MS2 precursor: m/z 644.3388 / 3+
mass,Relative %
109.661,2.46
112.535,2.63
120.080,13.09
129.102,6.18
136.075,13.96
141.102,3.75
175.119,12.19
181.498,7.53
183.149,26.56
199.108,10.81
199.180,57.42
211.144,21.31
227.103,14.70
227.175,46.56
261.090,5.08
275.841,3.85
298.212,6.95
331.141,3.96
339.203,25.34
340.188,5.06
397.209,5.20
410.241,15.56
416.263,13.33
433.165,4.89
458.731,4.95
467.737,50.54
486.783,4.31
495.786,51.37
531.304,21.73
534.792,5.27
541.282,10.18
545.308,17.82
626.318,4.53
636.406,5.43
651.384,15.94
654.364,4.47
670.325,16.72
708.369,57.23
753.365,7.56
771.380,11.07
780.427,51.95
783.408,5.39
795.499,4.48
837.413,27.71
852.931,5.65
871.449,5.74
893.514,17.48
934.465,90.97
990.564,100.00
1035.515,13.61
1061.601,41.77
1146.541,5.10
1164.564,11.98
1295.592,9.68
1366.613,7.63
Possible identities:
#1 LLPLQAMETPEYEQLR 0.99
PTMs: none | Chemical formula: C86H139N21O27S | Theoretical neutral mass: 1929.9870 Da | Error: +3.9 ppm | Explained intensity: 59% | Source protein: Rhoptry protein ROP8 (ROP8, A0A125YFK9) | Protein's organism: Toxoplasma gondii | Neutral mass: 1929.995 Da | Residues whose order the peaks leave open: P3-Q5, Q14-L15
Interpreted peaks:
* 934.465 = y7
* 199.180 = a2
* 708.369 = y5
* 467.737 = y7++
* 227.175 = b2
* 837.413 = y6
* 183.149 = internal-LP-CO
* 339.203 = internal-PLQ
* 211.144 = internal-LP
* 545.308 = y4
* 670.325 = internal-PLQAME
* 410.241 = internal-PLQA
* 227.103 = internal-PE
* 136.075 = imm(Y)
* 1035.515 = y8
* 416.263 = y3
* 175.119 = y1
* 1164.564 = y9
* 199.108 = internal-TP
* 541.282 = internal-PLQAM
* 1295.592 = y10
* 1366.613 = y11
* 852.931 = y14++
* 636.406 = b6
* 1146.541 = y9-H2O
* 261.090 = internal-ME
* 458.731 = y7-H2O++
Probably co-isolated: LLAPIETLVYR, charge 2, m/z 644.39; its peaks: b3 298.212, y5 651.384, y6 780.427, y7 893.514, y8 990.564, y9 1061.601

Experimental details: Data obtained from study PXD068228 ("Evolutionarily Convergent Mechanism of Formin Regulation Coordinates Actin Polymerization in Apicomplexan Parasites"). Sample species: Toxoplasma gondii ME49. Proteins were proteolysed with trypsin. Acquisition instrument: Orbitrap Eclipse.